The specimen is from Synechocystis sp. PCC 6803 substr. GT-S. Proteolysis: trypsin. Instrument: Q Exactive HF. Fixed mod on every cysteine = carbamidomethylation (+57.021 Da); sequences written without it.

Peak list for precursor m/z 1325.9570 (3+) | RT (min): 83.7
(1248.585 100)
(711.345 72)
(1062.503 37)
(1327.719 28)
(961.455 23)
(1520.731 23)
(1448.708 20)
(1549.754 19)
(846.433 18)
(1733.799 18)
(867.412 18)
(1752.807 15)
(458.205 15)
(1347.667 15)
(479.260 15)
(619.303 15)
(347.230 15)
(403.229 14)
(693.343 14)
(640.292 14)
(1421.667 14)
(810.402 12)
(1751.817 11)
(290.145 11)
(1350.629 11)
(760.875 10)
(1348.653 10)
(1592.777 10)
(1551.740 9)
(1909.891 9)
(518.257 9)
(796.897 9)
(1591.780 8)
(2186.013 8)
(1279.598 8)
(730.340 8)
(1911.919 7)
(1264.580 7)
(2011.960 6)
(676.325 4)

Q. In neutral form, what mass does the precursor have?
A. Using (m/z − 1.00728) × 3, the mass is 3974.849 Da.

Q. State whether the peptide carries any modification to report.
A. Yes, modified as follows: oxidation on W25.

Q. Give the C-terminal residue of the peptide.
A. Arginine, i.e. R.

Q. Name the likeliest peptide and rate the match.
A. MTPQPGVPAEEAAAAVAAESSTGTW(ox)TTVWTDNLTDLDR
Chance of being right: 90%

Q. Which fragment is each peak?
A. 290.15 = y_2 | 403.23 = y_3 | 458.21 = b_4 | 479.26 = internal PQPGV | 518.26 = y_4 | 619.30 = y_5 | 693.34 = b_7-H2O | 711.35 = b_7 | 846.43 = y_7 | 867.41 = y_14-H2O++ | 961.46 = y_8 | 1062.50 = y_9 | 1248.59 = y_10 | 1279.60 = b_13 | 1347.67 = y_11 | 1350.63 = b_14 | 1421.67 = b_15 | 1448.71 = y_12 | 1520.73 = b_16 | 1549.75 = y_13 | 1591.78 = b_17 | 1592.78 = b_17 13C | 1733.80 = y_14-H2O | 1751.82 = y_14 | 1752.81 = y_14 13C | 1909.89 = y_16

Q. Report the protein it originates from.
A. Ribulose bisphosphate carboxylase large chain (cbbL, P54205), residues 37 to 74.

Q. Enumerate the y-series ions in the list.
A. y2, y3, y4, y5, y7, y8, y9, y10, y11, y12, y13, y14 and y16.

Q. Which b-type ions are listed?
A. b4, b7, b13, b14, b15, b16 and b17.

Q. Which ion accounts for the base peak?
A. m/z 1248.585 is due to y_10, that is, the last 10 residues (WTDNLTDLDR), charge 1+.